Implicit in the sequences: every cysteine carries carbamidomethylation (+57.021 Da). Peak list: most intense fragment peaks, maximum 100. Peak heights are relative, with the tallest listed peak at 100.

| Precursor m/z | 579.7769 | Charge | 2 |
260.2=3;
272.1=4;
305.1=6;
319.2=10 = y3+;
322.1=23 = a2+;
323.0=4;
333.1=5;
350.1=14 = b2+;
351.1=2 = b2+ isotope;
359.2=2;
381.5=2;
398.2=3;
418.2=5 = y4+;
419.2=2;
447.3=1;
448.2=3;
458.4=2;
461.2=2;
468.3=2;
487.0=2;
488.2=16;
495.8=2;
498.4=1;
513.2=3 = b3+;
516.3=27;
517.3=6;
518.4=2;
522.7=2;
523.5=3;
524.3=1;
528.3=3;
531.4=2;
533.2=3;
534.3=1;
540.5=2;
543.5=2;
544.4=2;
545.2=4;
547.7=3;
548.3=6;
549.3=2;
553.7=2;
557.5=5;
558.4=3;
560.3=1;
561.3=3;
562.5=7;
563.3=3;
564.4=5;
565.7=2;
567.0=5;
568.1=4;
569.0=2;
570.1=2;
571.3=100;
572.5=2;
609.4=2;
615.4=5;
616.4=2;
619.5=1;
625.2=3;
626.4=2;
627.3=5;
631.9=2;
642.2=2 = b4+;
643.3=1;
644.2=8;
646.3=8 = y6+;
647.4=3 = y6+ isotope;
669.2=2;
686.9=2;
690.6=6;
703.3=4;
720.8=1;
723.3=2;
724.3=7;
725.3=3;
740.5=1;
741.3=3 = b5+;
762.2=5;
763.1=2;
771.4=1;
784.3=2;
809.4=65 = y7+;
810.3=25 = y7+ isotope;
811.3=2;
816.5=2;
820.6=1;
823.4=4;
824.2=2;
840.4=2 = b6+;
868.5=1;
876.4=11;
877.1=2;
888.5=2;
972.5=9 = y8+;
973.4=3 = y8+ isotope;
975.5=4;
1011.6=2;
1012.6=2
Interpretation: WYYEVVGDK
Confidence: very strong
Elemental formula: C56H75N11O16; Calculated mass: 1157.5393 Da; Precursor mass error: -0.1 ppm; Intensity explained: 32%; Backbone bonds with an ion: 6 of 8; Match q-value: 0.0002; Protein's organism: Ceratopteris richardii; Neutral mass: 1157.539 Da; Stretches of unproven order: G7-K9

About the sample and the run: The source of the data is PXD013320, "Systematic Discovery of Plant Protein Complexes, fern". Sample organism: Ceratopteris richardii. Native protein complexes of fern (Ceratopteris richardii) frond extract were separated by size exclusion chromatography to profile co-fractionating proteins. Runs are consecutive fractions of a single separation, with no treatment comparison. Recorded for this sample: run type: fraction series; material: frond extract; extract: native extract, size exclusion chromatography. Cleavage enzyme: trypsin. Analysis was carried out on Orbitrap Fusion. Low-resolution MS/MS; allow 0.5 m/z on fragment masses.